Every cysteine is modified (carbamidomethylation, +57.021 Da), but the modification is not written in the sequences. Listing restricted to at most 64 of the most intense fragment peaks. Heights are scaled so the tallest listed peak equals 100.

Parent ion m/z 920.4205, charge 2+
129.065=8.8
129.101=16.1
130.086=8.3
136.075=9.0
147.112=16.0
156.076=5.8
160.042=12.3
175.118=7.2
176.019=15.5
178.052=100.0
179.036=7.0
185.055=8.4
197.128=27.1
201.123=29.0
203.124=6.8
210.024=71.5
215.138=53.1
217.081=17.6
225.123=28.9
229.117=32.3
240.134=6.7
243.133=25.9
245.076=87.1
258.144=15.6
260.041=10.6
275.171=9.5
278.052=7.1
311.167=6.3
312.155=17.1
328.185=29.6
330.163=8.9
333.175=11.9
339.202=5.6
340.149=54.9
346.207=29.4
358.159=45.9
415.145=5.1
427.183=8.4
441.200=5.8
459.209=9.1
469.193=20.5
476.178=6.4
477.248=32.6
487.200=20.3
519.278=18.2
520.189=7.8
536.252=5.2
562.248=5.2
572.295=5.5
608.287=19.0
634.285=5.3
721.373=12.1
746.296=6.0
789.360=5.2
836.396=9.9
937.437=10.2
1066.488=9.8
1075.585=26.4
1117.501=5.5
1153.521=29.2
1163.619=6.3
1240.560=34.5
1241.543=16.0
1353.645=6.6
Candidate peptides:
1. EIDELSSETDLMMAQK [0.99]
Modified residues: none | Molecular formula: C75H126N18O31S2 | Precursor error: -0.7 ppm | Bond coverage: 14 of 15 | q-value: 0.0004 | Protein match: Tektin-4 (Tekt4, Q149S1) | Position in protein: 120-135 | Measured neutral mass: 1838.826 Da
Matched peaks: 147.112 y(1), 275.171 y(2), 346.207 y(3), 477.248 y(4), 608.287 y(5), 721.373 y(6), 836.396 y(7), 937.437 y(8), 1066.488 y(9), 1153.521 y(10), 1240.560 y(11), 1353.645 y(12), 243.133 b(2), 358.159 b(3), 487.200 b(4), 129.101 y(1)-H2O, 130.086 y(1)-NH3, 258.144 y(2)-NH3, 225.123 b(2)-H2O, 340.149 b(3)-H2O, 469.193 b(4)-H2O, 215.138 a(2), 330.163 a(3), 459.209 a(4), 201.123 int. LS, 217.081 int. SE, 229.117 int. ID, 245.076 int. DE

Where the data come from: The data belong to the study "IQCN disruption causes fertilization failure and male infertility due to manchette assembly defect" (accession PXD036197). Material from Mus musculus was analysed. Sample details: strain: C57BL/6J; material: testis; time: 8 weeks of age; extract: calmodulin immunoprecipitation eluate. Enzyme: trypsin. The mass spectrometer used for acquisition was Q Exactive HF. Note that fragments of known charge are reported as if singly charged.